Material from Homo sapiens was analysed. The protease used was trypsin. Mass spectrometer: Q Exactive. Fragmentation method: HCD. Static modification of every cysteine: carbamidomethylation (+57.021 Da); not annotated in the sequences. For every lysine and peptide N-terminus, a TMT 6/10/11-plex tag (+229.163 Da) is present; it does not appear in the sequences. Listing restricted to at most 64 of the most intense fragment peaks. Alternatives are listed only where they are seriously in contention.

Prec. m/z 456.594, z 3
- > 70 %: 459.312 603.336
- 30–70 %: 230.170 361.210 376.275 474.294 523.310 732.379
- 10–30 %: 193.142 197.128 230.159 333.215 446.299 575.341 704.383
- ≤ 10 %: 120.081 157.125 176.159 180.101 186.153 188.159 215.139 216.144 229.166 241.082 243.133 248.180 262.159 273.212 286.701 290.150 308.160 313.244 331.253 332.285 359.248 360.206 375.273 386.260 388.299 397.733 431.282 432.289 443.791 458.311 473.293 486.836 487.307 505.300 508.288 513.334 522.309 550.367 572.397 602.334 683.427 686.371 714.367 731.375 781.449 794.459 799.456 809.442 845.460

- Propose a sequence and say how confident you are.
  MLEEIM[+15.9949]K
Estimated confidence: confident, 99%

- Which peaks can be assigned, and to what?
  459.312 (y2-CH4SO), 603.336 (b3), 361.210 (b1), 376.275 (y1), 732.379 (b4), 474.294 (b2), 230.170 (whole tag), 523.310 (y2), 704.383 (a4), 230.159 (y2-CH4SO 2+), 575.341 (a3), 333.215 (a1), 446.299 (a2), 572.397 (y3-CH4SO), 714.367 (b4-H2O), 262.159 (y2 2+), 845.460 (b5), 505.300 (y2-H2O), 243.133 (internal LE), 215.139 (internal LE-CO), 359.248 (y1-NH3)

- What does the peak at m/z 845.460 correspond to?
  The peak at m/z 845.460 is the ion b5, which here means the first 5 residues (MLEEI), charge 1+.

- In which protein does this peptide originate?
  Fibrinogen gamma chain (FGG, P02679), residues 115 to 121.